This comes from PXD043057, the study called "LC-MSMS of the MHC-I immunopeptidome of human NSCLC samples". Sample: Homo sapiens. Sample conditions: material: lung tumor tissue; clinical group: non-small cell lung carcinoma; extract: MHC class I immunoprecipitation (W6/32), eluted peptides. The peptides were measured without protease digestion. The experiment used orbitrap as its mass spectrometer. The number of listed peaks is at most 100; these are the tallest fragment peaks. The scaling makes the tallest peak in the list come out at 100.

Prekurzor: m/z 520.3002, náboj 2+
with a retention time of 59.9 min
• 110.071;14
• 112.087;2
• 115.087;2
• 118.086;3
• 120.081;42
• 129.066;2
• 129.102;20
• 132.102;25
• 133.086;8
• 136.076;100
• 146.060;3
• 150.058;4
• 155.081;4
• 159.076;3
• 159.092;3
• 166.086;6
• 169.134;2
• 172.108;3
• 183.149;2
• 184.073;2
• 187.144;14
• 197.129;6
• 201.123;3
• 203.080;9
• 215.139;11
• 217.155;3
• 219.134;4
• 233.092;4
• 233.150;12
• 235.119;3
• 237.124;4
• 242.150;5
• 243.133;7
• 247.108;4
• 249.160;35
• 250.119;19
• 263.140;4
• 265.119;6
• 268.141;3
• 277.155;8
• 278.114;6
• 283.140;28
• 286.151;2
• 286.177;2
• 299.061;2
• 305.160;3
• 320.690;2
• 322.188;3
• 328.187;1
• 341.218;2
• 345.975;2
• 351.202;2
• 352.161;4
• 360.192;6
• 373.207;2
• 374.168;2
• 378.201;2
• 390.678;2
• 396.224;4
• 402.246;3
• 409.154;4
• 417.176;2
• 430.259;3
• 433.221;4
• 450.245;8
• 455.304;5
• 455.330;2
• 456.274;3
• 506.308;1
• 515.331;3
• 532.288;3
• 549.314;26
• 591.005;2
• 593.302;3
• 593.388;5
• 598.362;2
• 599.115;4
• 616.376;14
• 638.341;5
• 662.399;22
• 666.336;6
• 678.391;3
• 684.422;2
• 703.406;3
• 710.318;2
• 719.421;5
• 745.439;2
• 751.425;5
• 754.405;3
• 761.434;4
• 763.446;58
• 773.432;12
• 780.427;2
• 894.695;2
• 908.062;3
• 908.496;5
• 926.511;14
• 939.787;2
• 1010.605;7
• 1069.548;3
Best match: LYTLVQRF (99%)
Mods: none; Elemental formula: C50H78N12O12; Theoretical neutral mass: 1038.5862 Da; Share of listed intensity explained: 52%; Source protein: ATP-binding cassette sub-family C member 3 (ABCC3, O15438); Taxon: Homo sapiens; Order not shown by the fragments: none
Ions assigned: 136.076 [imm Y], 763.446 [y6], 120.081 [imm F], 249.160 [a2], 549.314 [y4], 662.399 [y5], 926.511 [y7], 187.144 [int TL-CO], 215.139 [int TL], 277.155 [b2], 450.245 [y3], 360.192 [b3-H2O], 197.129 [int TL-H2O], 166.086 [y1], 265.119 [int YT], 908.496 [y7-H2O], 247.108 [int YT-H2O], 433.221 [y3-NH3], 237.124 [int YT-CO], 305.160 [y2-NH3], 322.188 [y2], 532.288 [y4-NH3], 745.439 [y6-H2O], 112.087 [imm R-NH3], 378.201 [b3], 341.218 [int LVQ]